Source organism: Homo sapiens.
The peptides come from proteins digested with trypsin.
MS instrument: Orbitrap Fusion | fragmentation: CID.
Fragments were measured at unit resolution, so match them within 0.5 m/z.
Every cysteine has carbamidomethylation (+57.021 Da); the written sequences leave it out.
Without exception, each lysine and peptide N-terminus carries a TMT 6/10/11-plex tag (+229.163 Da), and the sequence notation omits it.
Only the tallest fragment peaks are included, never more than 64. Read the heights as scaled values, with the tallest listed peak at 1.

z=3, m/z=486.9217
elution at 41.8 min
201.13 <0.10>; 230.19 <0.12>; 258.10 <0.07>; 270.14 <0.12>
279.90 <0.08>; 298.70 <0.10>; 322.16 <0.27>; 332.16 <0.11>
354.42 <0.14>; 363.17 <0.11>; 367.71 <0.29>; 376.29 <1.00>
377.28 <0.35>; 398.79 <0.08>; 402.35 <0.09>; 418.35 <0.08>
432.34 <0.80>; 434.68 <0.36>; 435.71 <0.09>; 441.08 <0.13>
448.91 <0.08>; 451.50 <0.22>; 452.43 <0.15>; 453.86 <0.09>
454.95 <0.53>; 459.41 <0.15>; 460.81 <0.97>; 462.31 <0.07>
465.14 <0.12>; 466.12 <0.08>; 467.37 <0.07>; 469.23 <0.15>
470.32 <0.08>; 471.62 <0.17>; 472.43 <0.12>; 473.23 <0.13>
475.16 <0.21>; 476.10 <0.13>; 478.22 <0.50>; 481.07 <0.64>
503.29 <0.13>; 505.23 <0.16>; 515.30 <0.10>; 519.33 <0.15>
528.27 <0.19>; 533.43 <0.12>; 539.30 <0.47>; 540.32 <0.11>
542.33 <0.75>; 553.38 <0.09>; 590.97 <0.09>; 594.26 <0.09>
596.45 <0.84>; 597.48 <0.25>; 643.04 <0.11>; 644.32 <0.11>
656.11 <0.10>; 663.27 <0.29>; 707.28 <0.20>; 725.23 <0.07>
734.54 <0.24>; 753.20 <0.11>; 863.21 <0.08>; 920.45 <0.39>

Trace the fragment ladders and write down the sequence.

With a charge of 3+, the precursor at m/z 486.9217 amounts to 1457.743 Da as a neutral molecule.

y series | from C-terminus | start H2O + H+ (19.018):
y1 376.29: +357.27 = K(+229.16)
y2 539.30: +163.01 = Y
y3 596.45: +57.15 = G
y4 725.23: +128.78 = E
MH+ - last y ion: 733.52 = a gap (could be F + K(+229.16), or K(+229.16) + M(+15.99), after taking off the terminal +229.16, in either order)

The b series goes from the N-terminus, and its starting value is a proton (1.007):
b2 503.29: +502.28 = a gap (could be C(+57.02) + L/I, or S + W, after taking off the terminal +229.16, in either order)
b3 663.27: +159.98 = C(+57.02)
b4 734.54: +71.27 = A
b5 863.21: +128.67 = E
b6 920.45: +57.24 = G
Mass difference, last b ion to MH+ minus H2O: 520.29 = a gap (could be K(+229.16) + Y, in either order)

Together the steps give [gap 502.28]CAEGYK, with each open stretch written as its mass.

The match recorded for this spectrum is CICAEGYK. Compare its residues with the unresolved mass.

- (+229.16)-C(+57.02)I: calculated 502.278, observed 502.28
The whole peptide comes to 1457.741 Da, against 1457.743 measured.

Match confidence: 0.99
What each peak is: 363.17 [y4^2+] | 367.71 [b4^2+] | 376.29 [y1] | 377.28 [y1 isotope] | 398.79 [y5^2+] | 432.34 [b5^2+] | 460.81 [b6^2+] | 481.07 [precursor-18^3+] | 503.29 [b2] | 533.43 [b7-18^2+] | 539.30 [y2] | 540.32 [y2 isotope] | 542.33 [b7^2+] | 596.45 [y3] | 597.48 [y3 isotope] | 663.27 [b3] | 725.23 [y4] | 734.54 [b4] | 863.21 [b5] | 920.45 [b6]